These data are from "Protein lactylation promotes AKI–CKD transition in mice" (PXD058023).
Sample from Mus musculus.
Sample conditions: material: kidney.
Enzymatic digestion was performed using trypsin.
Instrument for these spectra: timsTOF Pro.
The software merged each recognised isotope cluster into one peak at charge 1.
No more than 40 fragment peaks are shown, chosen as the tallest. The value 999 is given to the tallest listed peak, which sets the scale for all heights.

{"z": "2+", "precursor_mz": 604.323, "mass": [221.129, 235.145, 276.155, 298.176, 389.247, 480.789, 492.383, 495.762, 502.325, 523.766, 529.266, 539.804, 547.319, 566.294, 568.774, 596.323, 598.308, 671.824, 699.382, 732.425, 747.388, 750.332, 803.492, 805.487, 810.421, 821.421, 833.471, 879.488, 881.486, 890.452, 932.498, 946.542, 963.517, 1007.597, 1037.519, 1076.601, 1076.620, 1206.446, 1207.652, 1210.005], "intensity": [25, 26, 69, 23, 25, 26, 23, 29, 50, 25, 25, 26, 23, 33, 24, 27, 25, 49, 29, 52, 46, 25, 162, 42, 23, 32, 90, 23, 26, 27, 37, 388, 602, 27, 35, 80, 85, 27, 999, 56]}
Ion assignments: y2 = 276.155, y3 = 389.247, y4 = 502.325, y6 = 803.492, y7 = 963.517, y8 = 1076.601, b7 = 932.498, parent = 1207.652
Ranking: {"MLC[Carbamidomethyl]SK[hydroxyisobutyryl]ILEK": "high, 90%"}
Mods: carbamidomethylation on C3 and hydroxyisobutyrylation on K5; Backbone bonds with an ion: 6 of 8; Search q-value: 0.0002; Protein match: Dysferlin (Dysf, Q9ESD7); Residues: 430-438; Species: Mus musculus; Measured neutral mass: 1206.631 Da; Stretches of unproven order: S4-K5, E8-K9